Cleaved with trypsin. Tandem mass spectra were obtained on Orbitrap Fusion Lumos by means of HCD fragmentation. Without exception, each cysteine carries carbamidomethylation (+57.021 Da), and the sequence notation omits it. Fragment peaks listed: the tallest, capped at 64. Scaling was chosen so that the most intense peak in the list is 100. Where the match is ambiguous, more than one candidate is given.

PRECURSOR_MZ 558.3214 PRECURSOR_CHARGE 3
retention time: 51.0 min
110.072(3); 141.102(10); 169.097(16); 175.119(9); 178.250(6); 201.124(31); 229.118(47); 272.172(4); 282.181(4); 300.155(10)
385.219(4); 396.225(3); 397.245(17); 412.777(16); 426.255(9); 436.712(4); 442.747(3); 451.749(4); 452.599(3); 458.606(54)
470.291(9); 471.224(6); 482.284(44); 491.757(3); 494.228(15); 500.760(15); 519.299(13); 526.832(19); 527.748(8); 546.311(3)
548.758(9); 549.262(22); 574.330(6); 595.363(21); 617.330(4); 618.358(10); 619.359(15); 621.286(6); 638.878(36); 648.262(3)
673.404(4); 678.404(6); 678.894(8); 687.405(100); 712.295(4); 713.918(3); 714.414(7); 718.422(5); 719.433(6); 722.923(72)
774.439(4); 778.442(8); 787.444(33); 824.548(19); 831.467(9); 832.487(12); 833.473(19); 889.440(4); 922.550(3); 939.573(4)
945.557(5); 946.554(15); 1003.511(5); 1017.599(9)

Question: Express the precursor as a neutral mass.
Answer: Result 1671.942 Da; calc: (m/z − 1.00728) × 3.

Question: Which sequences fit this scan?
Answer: VEAPSHLDGILLRPR (prob. 99%)

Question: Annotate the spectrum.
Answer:
m/z 110.07: immonium H
m/z 141.10: int AP-CO
m/z 169.10: int AP
m/z 175.12: y1
m/z 201.12: a2
m/z 229.12: b2
m/z 272.17: y2
m/z 300.16: b3
m/z 412.78: y7++
m/z 458.61: y12+++
m/z 470.29: y8++
m/z 482.28: y13+++
m/z 526.83: y9++
m/z 595.36: y10++
m/z 638.88: y11++
m/z 678.40: y12-H2O++
m/z 678.89: y12-NH3++
m/z 687.41: y12++
m/z 713.92: y13-H2O++
m/z 714.41: y13-NH3++
m/z 722.92: y13++
m/z 778.44: y14-H2O++
m/z 787.44: y14++
m/z 824.55: y7
m/z 922.55: y8-NH3
m/z 939.57: y8